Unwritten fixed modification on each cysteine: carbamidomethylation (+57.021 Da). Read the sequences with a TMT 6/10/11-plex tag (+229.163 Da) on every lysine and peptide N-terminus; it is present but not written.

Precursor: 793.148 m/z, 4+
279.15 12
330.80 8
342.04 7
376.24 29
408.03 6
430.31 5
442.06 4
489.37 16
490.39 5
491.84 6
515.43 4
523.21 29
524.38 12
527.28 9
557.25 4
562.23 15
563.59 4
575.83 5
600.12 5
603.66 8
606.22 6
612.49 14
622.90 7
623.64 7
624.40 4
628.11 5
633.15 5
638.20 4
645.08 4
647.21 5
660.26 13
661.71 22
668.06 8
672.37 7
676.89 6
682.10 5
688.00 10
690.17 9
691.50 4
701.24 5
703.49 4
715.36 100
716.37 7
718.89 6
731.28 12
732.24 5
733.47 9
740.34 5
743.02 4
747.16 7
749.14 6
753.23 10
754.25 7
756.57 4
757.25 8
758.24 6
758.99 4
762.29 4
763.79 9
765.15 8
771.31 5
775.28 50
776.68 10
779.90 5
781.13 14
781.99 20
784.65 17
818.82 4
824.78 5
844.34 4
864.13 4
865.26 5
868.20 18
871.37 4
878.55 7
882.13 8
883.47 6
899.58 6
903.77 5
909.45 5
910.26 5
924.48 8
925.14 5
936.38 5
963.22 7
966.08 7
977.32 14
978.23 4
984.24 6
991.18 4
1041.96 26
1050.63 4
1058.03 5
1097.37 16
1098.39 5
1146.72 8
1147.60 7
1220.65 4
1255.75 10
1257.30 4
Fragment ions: nothing assigned
Rank 1: unassigned

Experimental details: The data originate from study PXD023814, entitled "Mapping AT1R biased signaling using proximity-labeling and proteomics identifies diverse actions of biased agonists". Source species: Homo sapiens. Cleavage enzyme: trypsin. Fragmentation mode: CID. Fragment masses are of low resolution, good to about 0.5 m/z.